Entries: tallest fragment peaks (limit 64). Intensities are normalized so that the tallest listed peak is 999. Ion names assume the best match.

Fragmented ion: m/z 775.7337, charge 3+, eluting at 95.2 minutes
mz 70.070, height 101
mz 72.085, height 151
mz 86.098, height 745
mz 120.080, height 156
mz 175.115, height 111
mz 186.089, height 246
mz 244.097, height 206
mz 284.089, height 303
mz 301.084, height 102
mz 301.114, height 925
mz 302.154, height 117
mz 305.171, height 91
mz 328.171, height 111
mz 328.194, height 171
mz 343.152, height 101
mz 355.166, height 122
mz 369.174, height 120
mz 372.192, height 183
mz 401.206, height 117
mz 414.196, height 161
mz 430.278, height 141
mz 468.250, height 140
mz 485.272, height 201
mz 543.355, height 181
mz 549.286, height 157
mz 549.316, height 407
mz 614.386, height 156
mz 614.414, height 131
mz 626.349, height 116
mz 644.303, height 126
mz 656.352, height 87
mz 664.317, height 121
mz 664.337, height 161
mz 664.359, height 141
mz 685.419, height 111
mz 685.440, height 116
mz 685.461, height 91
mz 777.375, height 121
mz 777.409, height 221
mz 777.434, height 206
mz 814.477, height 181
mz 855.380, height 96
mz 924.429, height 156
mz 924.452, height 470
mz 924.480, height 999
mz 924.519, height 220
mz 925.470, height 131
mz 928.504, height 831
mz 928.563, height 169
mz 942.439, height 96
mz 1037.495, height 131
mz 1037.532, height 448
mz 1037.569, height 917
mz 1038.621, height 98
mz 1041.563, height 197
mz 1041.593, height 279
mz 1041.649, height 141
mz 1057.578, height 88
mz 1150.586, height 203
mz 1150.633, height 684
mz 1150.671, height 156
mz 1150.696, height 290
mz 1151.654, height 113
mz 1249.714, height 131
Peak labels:
175.12 y1 +R
430.28 y4 +LAA
543.36 y5 +L
614.39 y6 +A
685.44 y7 +A
814.48 y8 +E
928.50 y9 +N
1041.59 y10 +L
626.35 y12-NH3^2
855.38 b9-H2O
343.15 internal VGAD
414.20 internal DLAN
86.10 immonium L/I
120.08 immonium F
Proposed peptides: {"QTPGFVGADLANLLNEAALLAAR": "90%"}
Modifications: none | Monoisotopic mass: 2324.2488 Da | Matched intensity: 23% | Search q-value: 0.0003 | Source protein: ATP-dependent zinc metalloprotease FtsH (ftsH, A5VI64) | Location: 395-417 | Taxon: Limosilactobacillus reuteri | Neutral mass: 2324.179 Da

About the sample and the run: Cells removed by repeated centrifugation and 0.45 µm filtration; vesicles pelleted by ultracentrifugation. Pellets lysed by pressure in n-propanol/ammonium bicarbonate; pressure-cycling trypsin digestion; C18 nano-LC 180 min gradient, TripleTOF 5600 data-dependent MS/MS. Digestion enzyme: trypsin. Which instrument? TripleTOF 5600.